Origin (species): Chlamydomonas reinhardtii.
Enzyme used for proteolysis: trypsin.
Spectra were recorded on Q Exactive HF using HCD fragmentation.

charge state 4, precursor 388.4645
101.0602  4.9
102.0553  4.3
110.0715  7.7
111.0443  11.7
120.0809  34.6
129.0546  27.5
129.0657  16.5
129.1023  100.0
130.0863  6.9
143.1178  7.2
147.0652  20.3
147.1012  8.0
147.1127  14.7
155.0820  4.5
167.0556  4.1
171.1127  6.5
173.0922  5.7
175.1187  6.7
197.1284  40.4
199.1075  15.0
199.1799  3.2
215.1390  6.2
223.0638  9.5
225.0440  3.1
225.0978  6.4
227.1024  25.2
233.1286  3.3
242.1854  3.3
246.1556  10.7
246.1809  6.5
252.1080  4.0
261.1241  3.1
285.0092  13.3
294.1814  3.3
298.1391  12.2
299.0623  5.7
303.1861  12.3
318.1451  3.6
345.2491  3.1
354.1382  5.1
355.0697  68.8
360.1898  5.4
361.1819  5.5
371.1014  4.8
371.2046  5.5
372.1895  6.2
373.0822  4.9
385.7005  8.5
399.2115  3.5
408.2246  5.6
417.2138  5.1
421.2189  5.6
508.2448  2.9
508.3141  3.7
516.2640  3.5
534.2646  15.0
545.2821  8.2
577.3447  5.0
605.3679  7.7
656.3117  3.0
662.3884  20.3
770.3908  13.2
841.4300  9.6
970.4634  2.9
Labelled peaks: y1 +K = 147.11; y2 +F = 294.18; y3 +N = 408.22; y4 +H = 545.28; y6 +PQ = 770.39; y6++ = 385.70; y7 +A = 841.43; y7++ = 421.22; y8 +E = 970.46; y9++ +P = 534.26; y10+++ +K = 399.21; y1-H2O = 129.10; y1-NH3 = 130.09; y5-NH3 = 656.31; a1 = 102.06; a2 = 215.14; PEA internal = 298.14; imm(H) = 110.07; imm(F) = 120.08
Top candidate: EIIKPEAPQHNFK
Confidence in the match: almost certain, 99%
Modified residues: none
Monoisotopic mass: 1549.8253 Da
Bonds covered: 9 of 12
Observed mass: 1549.829 Da